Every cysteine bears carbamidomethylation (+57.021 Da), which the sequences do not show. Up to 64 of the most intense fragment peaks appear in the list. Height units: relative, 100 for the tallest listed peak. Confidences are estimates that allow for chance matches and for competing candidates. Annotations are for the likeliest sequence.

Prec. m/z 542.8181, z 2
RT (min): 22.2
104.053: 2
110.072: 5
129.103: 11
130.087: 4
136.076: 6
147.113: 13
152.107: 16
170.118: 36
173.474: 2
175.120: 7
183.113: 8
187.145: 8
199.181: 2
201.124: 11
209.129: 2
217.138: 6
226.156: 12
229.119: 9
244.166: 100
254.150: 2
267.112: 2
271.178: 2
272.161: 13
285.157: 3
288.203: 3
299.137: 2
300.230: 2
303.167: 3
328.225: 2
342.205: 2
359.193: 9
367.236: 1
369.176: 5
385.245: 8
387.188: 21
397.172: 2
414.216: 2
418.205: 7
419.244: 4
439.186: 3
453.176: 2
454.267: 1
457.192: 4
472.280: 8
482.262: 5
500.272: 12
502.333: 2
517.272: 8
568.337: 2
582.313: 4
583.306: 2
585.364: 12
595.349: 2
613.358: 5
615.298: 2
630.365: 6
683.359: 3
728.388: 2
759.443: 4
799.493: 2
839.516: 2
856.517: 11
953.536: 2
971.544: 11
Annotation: 129.103 is y1-18; 130.087 is y1-17; 147.113 is y1; 201.124 is a2; 226.156 is y2-18; 229.119 is b2; 244.166 is y2; 272.161 is internal GK[hydroxyisobutyryl]; 300.230 is internal K[hydroxyisobutyryl]L-28; 328.225 is internal K[hydroxyisobutyryl]L; 342.205 is internal LID; 359.193 is y3; 385.245 is internal GK[hydroxyisobutyryl]L; 387.188 is internal DGK[hydroxyisobutyryl]; 454.267 is y4-18; 472.280 is y4; 482.262 is b4-18; 500.272 is b4; 568.337 is y5-17; 585.364 is y5; 595.349 is b5-18; 613.358 is b5; 799.493 is y6; 856.517 is y7; 953.536 is y8-18; 971.544 is y8
Peptide call: LDGK[hydroxyisobutyryl]LIDPK
Certainty: 90%
Runners-up: none in contention
Theoretical neutral mass: 1083.6176 Da; Bond coverage: 8 of 8; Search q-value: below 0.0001; Protein match: Heterogeneous nuclear ribonucleoprotein D-like (Hnrnpdl, Q9Z130); Location: 94-102; Organism: Mus musculus; Observed mass: 1083.622 Da

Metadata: The sample was prepared from Mus musculus. Peptides were generated by digestion with trypsin. How were the spectra acquired? On Q Exactive Plus, using HCD.